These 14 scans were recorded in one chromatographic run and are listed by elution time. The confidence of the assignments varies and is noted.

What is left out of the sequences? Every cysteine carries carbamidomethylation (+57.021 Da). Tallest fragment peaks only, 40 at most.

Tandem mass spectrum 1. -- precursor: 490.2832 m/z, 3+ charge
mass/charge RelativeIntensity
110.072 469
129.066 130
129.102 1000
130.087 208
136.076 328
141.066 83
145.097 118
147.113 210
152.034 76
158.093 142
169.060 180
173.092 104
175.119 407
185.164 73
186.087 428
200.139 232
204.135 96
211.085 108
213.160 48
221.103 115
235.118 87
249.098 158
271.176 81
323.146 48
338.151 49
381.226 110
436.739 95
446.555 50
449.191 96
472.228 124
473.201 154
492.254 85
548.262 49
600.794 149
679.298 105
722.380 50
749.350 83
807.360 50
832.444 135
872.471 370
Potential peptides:
  GQVLAKPGTVHPHK	90%
Calculated monoisotopic mass: 1467.8310 Da | Backbone bonds with an ion: 4 of 13 | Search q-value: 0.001
Peak labels: H immonium 110.072; y1-H2O 129.102; y1-NH3 130.087; y1 147.113; a2 158.093; b2-NH3 169.060; b2 186.087; y3 381.226; y8^2+ 436.739; internal-PGTVH 492.254; y8 872.471

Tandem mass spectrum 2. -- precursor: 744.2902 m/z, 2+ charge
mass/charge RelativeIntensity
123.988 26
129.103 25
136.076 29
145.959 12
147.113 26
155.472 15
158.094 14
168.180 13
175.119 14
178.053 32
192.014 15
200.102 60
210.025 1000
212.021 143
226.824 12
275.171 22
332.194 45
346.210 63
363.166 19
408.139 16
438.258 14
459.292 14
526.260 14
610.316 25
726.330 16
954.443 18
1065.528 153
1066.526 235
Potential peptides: no peptide assigned

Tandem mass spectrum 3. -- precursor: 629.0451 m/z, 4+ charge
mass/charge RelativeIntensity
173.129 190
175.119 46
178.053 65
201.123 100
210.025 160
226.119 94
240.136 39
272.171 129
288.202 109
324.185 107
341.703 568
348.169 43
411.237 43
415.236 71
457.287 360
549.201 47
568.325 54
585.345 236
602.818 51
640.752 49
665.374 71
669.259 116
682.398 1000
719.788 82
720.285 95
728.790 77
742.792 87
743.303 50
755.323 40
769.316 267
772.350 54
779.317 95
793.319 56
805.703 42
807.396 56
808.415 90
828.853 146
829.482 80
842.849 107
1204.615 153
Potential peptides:
  VTGCNTEHHCIGGGGFFPQGKPR	90%
Calculated monoisotopic mass: 2512.1488 Da | Backbone bonds with an ion: 9 of 22 | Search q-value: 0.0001
Peak labels: a2 173.129; y1 175.119; b2 201.123; internal-PQ 226.119; b3-H2O 240.136; y2 272.171; y6^2+ 341.703; internal-PQGK 411.237; y7^2+ 415.236; y4 457.287; y5-NH3 568.325; y5 585.345; y12^2+ 602.818; y6-NH3 665.374; y6 682.398; b15^2+ 769.316; b16^2+ 842.849; y12 1204.615

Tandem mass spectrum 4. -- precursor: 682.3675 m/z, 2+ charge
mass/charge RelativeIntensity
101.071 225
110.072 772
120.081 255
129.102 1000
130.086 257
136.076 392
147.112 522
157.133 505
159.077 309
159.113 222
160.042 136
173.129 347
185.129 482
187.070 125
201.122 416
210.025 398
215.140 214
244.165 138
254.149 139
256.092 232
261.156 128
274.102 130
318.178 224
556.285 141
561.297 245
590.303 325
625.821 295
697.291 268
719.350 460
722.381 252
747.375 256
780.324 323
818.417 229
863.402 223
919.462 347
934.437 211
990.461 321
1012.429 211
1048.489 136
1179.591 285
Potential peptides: unidentified

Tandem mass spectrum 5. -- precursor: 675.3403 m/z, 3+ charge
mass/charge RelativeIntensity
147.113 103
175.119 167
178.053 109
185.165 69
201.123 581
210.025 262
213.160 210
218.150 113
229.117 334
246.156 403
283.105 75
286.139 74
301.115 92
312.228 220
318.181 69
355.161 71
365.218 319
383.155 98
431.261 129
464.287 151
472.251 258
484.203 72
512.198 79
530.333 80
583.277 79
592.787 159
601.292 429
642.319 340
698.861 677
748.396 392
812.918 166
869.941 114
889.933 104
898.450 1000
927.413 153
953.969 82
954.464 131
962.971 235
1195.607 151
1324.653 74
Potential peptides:
  VEGNEVLVTRPNDEPEAR	99%
Calculated monoisotopic mass: 2022.9970 Da | Backbone bonds with an ion: 13 of 17 | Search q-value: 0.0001
Peak labels: y1 175.119; internal-VL-CO 185.165; a2 201.123; internal-VL 213.160; b2 229.117; y2 246.156; internal-EGN-H2O 283.105; b3 286.139; internal-EGN 301.115; internal-VLV 312.228; b4-NH3 383.155; y4 472.251; b5-NH3 512.198; y5-H2O 583.277; y10^2+ 592.787; y5 601.292; y11^2+ 642.319; y12^2+ 698.861; y13^2+ 748.396; y14^2+ 812.918; y15^2+ 869.941; b16^2+ 889.933; y16^2+ 898.450; y8 927.413; y17-H2O^2+ 953.969; y17-NH3^2+ 954.464; y17^2+ 962.971

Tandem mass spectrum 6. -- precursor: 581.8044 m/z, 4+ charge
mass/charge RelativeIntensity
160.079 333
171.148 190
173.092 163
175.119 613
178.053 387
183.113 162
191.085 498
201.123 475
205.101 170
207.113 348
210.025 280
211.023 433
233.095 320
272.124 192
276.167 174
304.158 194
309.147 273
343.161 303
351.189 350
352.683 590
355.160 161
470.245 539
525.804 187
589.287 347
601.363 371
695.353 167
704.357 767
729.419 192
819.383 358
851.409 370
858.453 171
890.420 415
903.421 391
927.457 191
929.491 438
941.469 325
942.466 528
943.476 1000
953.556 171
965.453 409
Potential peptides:
  EVKPHQIFVAGDLADPHGTHR	90%
Calculated monoisotopic mass: 2323.1822 Da | Backbone bonds with an ion: 6 of 20 | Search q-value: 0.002
Peak labels: y1 175.119; a2 201.123; y5^2+ 304.158; internal-VAGD 343.161; b6-H2O^2+ 351.189; y6^2+ 352.683; y4 470.245; y6 704.357; y7 819.383; y8 890.420; y17-NH3^2+ 927.457

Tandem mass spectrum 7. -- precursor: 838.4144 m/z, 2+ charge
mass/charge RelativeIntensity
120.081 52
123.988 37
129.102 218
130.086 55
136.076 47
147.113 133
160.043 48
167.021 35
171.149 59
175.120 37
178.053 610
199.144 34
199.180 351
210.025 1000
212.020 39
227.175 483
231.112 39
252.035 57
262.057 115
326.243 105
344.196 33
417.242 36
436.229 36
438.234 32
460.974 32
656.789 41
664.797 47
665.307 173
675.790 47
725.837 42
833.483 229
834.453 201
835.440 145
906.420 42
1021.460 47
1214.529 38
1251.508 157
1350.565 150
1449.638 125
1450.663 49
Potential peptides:
  IIVVDDDAANDEMKK	90%
Calculated monoisotopic mass: 1674.8135 Da | Backbone bonds with an ion: 6 of 14 | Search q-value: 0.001
Peak labels: y1-H2O 129.102; y1-NH3 130.086; y1 147.113; a2 199.180; b2 227.175; b3 326.243; y12^2+ 675.790; y8 906.420; y9 1021.460; y11 1251.508; y12 1350.565; y13 1449.638

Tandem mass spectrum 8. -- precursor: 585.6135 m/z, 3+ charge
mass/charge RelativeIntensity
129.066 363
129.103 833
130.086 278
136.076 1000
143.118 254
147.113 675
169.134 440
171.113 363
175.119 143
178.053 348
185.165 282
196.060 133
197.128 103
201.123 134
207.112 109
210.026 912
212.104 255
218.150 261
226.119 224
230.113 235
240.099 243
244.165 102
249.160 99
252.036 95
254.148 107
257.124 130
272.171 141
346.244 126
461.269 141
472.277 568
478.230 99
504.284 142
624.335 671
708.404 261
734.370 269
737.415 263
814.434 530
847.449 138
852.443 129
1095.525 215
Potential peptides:
  IGTQEMNEDIYDKAK	99%
Calculated monoisotopic mass: 1753.8193 Da | Backbone bonds with an ion: 9 of 14 | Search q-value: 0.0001
Peak labels: y1-H2O 129.103; y1-NH3 130.086; Y immonium 136.076; a2 143.118; y1 147.113; b2 171.113; y2-NH3 201.123; y2 218.150; a3 244.165; b3-H2O 254.148; y3 346.244; y4 461.269; internal-YDKA 478.230; y5 624.335; y6 737.415; y7 852.443; y9 1095.525

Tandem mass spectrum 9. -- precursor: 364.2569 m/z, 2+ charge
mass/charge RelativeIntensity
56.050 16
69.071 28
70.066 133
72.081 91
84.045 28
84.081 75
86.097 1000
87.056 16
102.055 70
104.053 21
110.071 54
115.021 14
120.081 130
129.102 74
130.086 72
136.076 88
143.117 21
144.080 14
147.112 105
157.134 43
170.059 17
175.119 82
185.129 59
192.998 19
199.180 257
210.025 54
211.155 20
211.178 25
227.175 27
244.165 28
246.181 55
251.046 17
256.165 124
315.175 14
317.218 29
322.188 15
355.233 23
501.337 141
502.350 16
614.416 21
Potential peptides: not identified

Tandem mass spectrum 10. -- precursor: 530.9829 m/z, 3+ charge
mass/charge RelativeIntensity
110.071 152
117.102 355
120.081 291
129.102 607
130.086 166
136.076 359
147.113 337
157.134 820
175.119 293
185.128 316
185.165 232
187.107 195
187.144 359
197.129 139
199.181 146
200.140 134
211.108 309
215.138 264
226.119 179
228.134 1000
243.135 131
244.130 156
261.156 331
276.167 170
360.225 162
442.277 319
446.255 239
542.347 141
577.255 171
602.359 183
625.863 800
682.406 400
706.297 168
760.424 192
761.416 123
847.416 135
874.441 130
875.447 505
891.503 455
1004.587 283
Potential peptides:
  VQLPVRPGLGVDVNK	90%
Calculated monoisotopic mass: 1589.9253 Da | Backbone bonds with an ion: 5 of 14 | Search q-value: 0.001
Peak labels: y1-H2O 129.102; y1-NH3 130.086; y1 147.113; a2 200.140; b2-NH3 211.108; b2 228.134; y2-NH3 244.130; y2 261.156; y3 360.225; y12^2+ 625.863; y13^2+ 682.406

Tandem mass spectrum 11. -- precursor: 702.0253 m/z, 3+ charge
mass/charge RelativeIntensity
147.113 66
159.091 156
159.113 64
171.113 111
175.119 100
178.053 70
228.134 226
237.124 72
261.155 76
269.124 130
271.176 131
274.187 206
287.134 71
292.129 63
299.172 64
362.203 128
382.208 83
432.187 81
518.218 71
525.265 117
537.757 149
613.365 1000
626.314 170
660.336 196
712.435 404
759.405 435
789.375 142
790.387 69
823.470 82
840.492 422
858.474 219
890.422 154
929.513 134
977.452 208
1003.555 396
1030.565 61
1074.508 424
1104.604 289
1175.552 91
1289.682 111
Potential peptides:
  KLTDAMVVVSPSSYTYTGGK	90%
Calculated monoisotopic mass: 2103.0558 Da | Backbone bonds with an ion: 9 of 19 | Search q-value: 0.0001
Peak labels: y1 147.113; y3 261.155; y4 362.203; y5 525.265; y6 626.314; b6 660.336; b7 759.405; y7 789.375; b8 858.474
Probably co-isolated: IGGATYQVPIEVR (2+), giving b2 171.113; y1 175.119; b3 228.134; y2 274.187; b4 299.172; y5 613.365; y6 712.435; y7 840.492; y8 1003.555; y9 1104.604; y12 1289.682

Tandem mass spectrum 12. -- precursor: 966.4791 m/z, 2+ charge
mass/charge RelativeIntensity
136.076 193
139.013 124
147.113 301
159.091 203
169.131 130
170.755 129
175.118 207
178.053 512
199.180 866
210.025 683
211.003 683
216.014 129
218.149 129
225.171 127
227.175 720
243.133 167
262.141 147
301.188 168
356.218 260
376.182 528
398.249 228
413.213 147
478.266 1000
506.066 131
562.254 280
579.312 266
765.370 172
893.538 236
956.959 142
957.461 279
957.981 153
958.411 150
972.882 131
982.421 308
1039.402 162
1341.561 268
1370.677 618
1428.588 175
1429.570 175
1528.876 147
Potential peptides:
  IQRPWLVTSCEWNDK	90%
Calculated monoisotopic mass: 1930.9360 Da | Backbone bonds with an ion: 6 of 14 | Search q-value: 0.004
Peak labels: y1 147.113; W immonium 159.091; y2 262.141; y3 376.182; b3 398.249; y4 562.254; b7 893.538; precursor-H2O^2+ 957.461; precursor-NH3^2+ 957.981; y8 1039.402; b11 1370.677

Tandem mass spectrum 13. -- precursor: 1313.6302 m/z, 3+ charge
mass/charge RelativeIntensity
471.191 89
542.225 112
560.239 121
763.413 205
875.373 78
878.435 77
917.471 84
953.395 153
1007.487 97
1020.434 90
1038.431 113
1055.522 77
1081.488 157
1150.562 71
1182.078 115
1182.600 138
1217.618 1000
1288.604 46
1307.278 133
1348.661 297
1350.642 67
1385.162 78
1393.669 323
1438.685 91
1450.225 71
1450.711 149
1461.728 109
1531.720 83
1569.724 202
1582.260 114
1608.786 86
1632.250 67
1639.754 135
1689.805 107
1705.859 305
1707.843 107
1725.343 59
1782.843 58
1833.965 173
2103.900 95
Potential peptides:
  ELM(+15.99)DAVDSYIPNPDREEDKPFLMPIEDVMTISGR	90%
Calculated monoisotopic mass: 3937.8424 Da | Backbone bonds with an ion: 12 of 33 | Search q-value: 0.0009
Peak labels: y7 763.413; y8 878.435; y16^2+ 917.471; y9 1007.487; y20^2+ 1182.078; y11 1217.618; y12 1348.661; y24-NH3^2+ 1385.162; y24^2+ 1393.669; y25^2+ 1450.225; y13 1461.728; y14 1608.786; y15 1705.859; y16 1833.965

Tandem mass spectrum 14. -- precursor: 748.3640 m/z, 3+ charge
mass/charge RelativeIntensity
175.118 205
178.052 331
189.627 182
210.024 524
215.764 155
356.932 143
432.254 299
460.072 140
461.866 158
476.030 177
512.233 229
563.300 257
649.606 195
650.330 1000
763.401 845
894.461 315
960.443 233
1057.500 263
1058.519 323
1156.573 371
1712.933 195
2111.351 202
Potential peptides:
  FEDALPEDAVVYMLSMSGIR	90%
Calculated monoisotopic mass: 2242.0650 Da | Backbone bonds with an ion: 8 of 19 | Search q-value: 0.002
Peak labels: y1 175.118; y4 432.254; internal-PEDAV 512.233; y5 563.300; y6 650.330; y7 763.401; y8 894.461; y9 1057.500; y10 1156.573

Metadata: Experimental condition: organism: human gut metagenome; material: feces; clinical group: healthy; extract: protein fraction from sequential DNA/RNA/protein extraction, in-gel tryptic digest. Enzyme used for proteolysis: trypsin. MS/MS acquired on Q Exactive HF.